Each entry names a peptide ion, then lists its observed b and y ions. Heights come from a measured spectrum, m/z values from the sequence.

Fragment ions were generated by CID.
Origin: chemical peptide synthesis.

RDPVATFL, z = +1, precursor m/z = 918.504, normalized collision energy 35
272.135 : 64 = b2
279.170 : 2 = y2
369.188 : 5 = b3
451.255 : 14 = y4
468.257 : 16 = b4
539.294 : 25 = b5
550.324 : 2 = y5
640.341 : 21 = b6
647.376 : 40 = y6
762.403 : 4 = y7
787.410 : 100 = b7

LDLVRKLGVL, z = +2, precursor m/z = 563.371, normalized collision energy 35
229.118 : 10 = b2
231.170 : 3 = y2
288.192 : 2 = y3
299.190 : 1 = b5++
342.202 : 8 = b3
343.240 : 3 = y6++
363.237 : 2 = b6++
392.774 : 13 = y7++
401.276 : 4 = y4
419.779 : 9 = b7++
441.271 : 14 = b4
448.290 : 13 = b8++
449.316 : 100 = y8++
497.824 : 58 = b9++
506.829 : 58 = y9++
529.371 : 12 = y5
597.372 : 6 = b5
685.472 : 12 = y6
725.467 : 12 = b6
784.540 : 8 = y7
838.551 : 14 = b7
895.572 : 8 = b8
897.624 : 9 = y8
994.641 : 7 = b9
1012.651 : 6 = y9

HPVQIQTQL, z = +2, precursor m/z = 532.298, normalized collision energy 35
231.627 : 2 = b4++
235.119 : 4 = b2
260.160 : 8 = y2
334.187 : 3 = b3
352.198 : 4 = b6++
361.208 : 22 = y3
402.722 : 28 = b7++
462.246 : 9 = b4
466.751 : 100 = b8++
489.267 : 11 = y4
575.330 : 18 = b5
602.351 : 5 = y5
703.389 : 59 = b6
730.409 : 3 = y6
804.436 : 20 = b7
829.478 : 2 = y7
932.495 : 8 = b8

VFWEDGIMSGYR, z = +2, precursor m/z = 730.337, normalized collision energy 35
247.144 : 5 = b2
338.182 : 3 = y2
395.204 : 19 = y3
433.223 : 10 = b3
482.236 : 35 = y4
514.229 : 1 = y9++
562.266 : 11 = b4
607.269 : 100 = y10++
613.276 : 65 = y5
677.293 : 19 = b5
680.803 : 18 = y11++
726.360 : 3 = y6
783.382 : 33 = y7
847.398 : 31 = b7
898.409 : 46 = y8
978.439 : 22 = b8
1027.451 : 34 = y9
1065.471 : 8 = b9
1122.492 : 3 = b10
1213.531 : 48 = y10
1285.556 : 6 = b11

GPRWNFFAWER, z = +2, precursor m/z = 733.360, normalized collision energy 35
304.162 : 10 = y2
311.183 : 14 = b3
428.211 : 5 = y6++
485.233 : 2 = y7++
488.743 : 10 = b8++
490.241 : 17 = y3
497.262 : 7 = b4
561.278 : 31 = y4
578.272 : 10 = y8++
581.783 : 10 = b9++
611.305 : 17 = b5
646.304 : 17 = b10++
656.323 : 40 = y9++
704.849 : 100 = y10++
708.346 : 45 = y5
758.373 : 10 = b6
855.415 : 31 = y6
905.442 : 26 = b7
969.458 : 38 = y7
976.479 : 57 = b8
1155.537 : 81 = y8
1162.558 : 31 = b9
1291.601 : 90 = b10

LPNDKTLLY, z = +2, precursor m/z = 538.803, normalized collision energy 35
182.081 : 17 = y1
211.144 : 3 = b2
295.165 : 10 = y2
391.724 : 7 = b7++
408.249 : 2 = y3
440.214 : 4 = b4
448.266 : 24 = b8++
482.261 : 100 = y8++
568.309 : 4 = b5
637.392 : 3 = y5
669.357 : 4 = b6
752.419 : 4 = y6
782.441 : 19 = b7
866.462 : 15 = y7
895.525 : 37 = b8
963.515 : 5 = y8

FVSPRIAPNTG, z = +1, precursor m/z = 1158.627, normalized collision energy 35
388.183 : 18 = y4
431.229 : 1 = b4
459.220 : 8 = y5
572.304 : 3 = y6
587.330 : 70 = b5
700.414 : 25 = b6
728.405 : 10 = y7
771.451 : 52 = b7
825.458 : 100 = y8
868.504 : 4 = b8
912.490 : 27 = y9
982.547 : 41 = b9
1011.558 : 22 = y10
1083.595 : 42 = b10